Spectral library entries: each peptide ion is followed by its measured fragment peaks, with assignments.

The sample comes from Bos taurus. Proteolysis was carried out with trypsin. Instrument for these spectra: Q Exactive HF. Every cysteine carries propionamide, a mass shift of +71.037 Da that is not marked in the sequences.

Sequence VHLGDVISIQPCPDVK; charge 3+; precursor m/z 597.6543
125.400 | 4; 129.103 | 14 [y1-H2O];
130.087 | 13 [y1-NH3]; 136.076 | 13;
147.113 | 14 [y1]; 147.495 | 5;
148.262 | 5; 159.093 | 7;
171.113 | 5 [internal LG]; 173.129 | 24 [internal IS-CO];
175.119 | 14; 177.182 | 4;
183.113 | 9 [internal IS-H2O]; 185.166 | 5;
187.145 | 8; 199.107 | 6;
199.180 | 21; 201.124 | 22 [internal IS];
213.088 | 7 [internal PD]; 227.176 | 9;
229.117 | 6; 237.135 | 14 [b2];
242.151 | 12 [internal IQ]; 244.112 | 7 [internal PC-CO];
246.180 | 24 [y2]; 260.198 | 5;
272.107 | 16 [internal PC]; 288.202 | 13;
303.545 | 7; 303.580 | 7;
350.219 | 17 [b3]; 365.185 | 14 [y6^2];
383.139 | 8; 387.133 | 7 [internal CPD];
402.221 | 9 [b8-H2O^2]; 411.232 | 7 [b8^2];
458.261 | 53 [y4]; 484.190 | 14;
522.270 | 13 [b5]; 545.271 | 7;
568.289 | 9; 583.257 | 8 [internal PCPDV];
593.336 | 8; 603.323 | 6 [b6-H2O];
621.337 | 47 [b6]; 632.305 | 8 [y5];
646.764 | 5; 690.354 | 10;
700.361 | 8; 729.358 | 100 [y6];
734.415 | 18 [b7]; 740.351 | 8;
743.363 | 8; 800.435 | 8;
803.442 | 57 [b8-H2O]; 821.450 | 22 [b8];
839.405 | 11 [y7-H2O]; 840.390 | 25 [y7-NH3];
916.517 | 8 [b9-H2O]; 968.456 | 13;
1062.592 | 6 [b10]
Probability: 99%